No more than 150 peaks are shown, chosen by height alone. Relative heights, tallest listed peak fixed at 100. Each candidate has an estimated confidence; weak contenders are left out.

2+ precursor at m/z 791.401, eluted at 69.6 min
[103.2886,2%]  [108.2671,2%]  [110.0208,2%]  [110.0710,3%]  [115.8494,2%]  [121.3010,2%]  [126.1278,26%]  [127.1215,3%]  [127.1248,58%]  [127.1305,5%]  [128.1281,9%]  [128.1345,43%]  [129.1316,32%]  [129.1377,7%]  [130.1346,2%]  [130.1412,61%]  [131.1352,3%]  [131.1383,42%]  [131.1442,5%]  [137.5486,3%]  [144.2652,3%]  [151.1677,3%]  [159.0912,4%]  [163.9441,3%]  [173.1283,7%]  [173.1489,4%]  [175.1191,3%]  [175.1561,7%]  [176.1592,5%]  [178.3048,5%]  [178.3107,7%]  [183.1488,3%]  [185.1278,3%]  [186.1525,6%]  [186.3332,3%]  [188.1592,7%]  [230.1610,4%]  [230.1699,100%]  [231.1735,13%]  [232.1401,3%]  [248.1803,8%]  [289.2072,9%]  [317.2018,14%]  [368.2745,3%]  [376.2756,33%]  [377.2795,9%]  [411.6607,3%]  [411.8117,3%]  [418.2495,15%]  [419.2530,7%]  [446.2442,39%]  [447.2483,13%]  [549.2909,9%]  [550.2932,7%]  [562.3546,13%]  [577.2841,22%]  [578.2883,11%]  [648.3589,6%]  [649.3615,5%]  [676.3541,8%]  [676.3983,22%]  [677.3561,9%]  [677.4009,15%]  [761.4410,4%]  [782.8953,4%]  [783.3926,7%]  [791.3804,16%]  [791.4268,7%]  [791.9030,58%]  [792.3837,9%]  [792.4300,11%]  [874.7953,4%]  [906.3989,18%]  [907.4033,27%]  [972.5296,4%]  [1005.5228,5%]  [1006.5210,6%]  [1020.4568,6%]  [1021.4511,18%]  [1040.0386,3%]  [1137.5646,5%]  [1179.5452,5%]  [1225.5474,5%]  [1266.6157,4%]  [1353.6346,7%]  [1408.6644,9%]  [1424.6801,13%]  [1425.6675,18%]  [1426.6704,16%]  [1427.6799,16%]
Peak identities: tag ion (230.1699), reporter ion (130.1412), reporter ion (127.1248), reporter ion (128.1345), reporter ion (131.1383), b2 (446.2442), y1 (376.2756), reporter ion (129.1316), reporter ion (126.1278), y3 (676.3983), b3 (577.2841), b6 (906.3989), y3 13C (677.4009), a2 (418.2495), b1 (317.2018), y2 (562.3546), tag ion 13C (231.1735), b2 13C (447.2483), b3 13C (578.2883), a1 (289.2072), y1 13C (377.2795), a3 (549.2909), reporter ion (128.1281), b4 (676.3541), prec-NH3++ 13C (783.3926), reporter ion (129.1377), a2 13C (419.2530), y6 13C (1006.5210), b7 (1020.4568), a4 (648.3589), y6 (1005.5228), reporter ion (131.1442), a4 13C (649.3615), reporter ion (127.1305), prec-NH3++ (782.8953), W immonium (159.0912), reporter ion (127.1215), reporter ion (131.1352), reporter ion (130.1346)
Possible sequences: {"[TMT6plex]-SEMVDDNWK[TMT6plex]": 0.99}
Molecular formula: C63[13C]8H110N14[15N]2O22S
Calculated mass: 1580.7910 Da
Share of listed intensity explained: 65%
Bonds covered: 7 of 8
From protein: Glutamyl aminopeptidase (Enpep, P16406)
Position in protein: 256-264
Measured neutral mass: 1580.787 Da
Order not fixed by the main ion series: none

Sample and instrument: Species: Mus musculus. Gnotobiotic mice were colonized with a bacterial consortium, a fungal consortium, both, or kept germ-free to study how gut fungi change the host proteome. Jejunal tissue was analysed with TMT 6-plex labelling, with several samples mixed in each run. Experimental condition: material: jejunal tissue. For digestion, trypsin was used. Data were collected with HCD fragmentation on Orbitrap Fusion Lumos.